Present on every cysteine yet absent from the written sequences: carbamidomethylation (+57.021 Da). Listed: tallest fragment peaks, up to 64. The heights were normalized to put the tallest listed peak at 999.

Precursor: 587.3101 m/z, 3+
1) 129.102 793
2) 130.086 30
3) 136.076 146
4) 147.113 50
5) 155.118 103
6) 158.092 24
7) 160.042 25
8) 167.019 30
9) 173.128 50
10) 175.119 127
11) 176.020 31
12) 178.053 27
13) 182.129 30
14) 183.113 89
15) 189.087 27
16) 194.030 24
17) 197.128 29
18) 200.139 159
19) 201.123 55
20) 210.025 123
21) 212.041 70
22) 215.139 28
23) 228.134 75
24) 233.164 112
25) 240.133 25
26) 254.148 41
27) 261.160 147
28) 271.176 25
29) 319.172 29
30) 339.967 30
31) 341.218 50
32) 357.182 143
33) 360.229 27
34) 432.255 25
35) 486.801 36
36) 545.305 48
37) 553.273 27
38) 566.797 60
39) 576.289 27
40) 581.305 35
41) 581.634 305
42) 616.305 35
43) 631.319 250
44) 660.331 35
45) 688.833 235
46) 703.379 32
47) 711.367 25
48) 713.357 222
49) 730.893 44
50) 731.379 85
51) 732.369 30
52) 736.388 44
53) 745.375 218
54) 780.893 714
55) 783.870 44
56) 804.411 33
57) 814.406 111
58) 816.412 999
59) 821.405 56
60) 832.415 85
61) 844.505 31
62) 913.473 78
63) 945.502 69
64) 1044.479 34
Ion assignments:
158.092 → y1-NH3+
175.119 → y1+
182.129 → b2-H2O+
183.113 → b2-NH3+
200.139 → b2+
254.148 → b3-NH3+
271.176 → b3+
319.172 → y3+
432.255 → y4+
566.797 → y10++
581.305 → parent-H2O+++
581.634 → parent-NH3+++
631.319 → y11++
688.833 → y12++
703.379 → y7+
745.375 → y13++
780.893 → y14++
816.412 → y15++
Peptide candidates:
- KAALDECLRDGVIGSR - 99%
Monoisotopic mass: 1758.9047 Da
Precursor error: +2.2 ppm
Matched intensity: 50%
Bond coverage: 10 of 15
Source protein: Ribosomal RNA processing protein 1 homolog B (Rrp1b, Q91YK2)
Observed mass: 1758.908 Da
Order not shown by the fragments: C7-R9, D10-V12, G14-S15

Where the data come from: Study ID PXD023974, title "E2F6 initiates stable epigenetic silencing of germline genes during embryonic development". This one is from Mus musculus. Recorded for this sample: strain: E14TG2a embryonic stem cells; material: nuclear extract; genotype: 3xHA-E2F6 expressing; treatment: anti-HA immunoprecipitation. Spectra were acquired on Q Exactive Plus.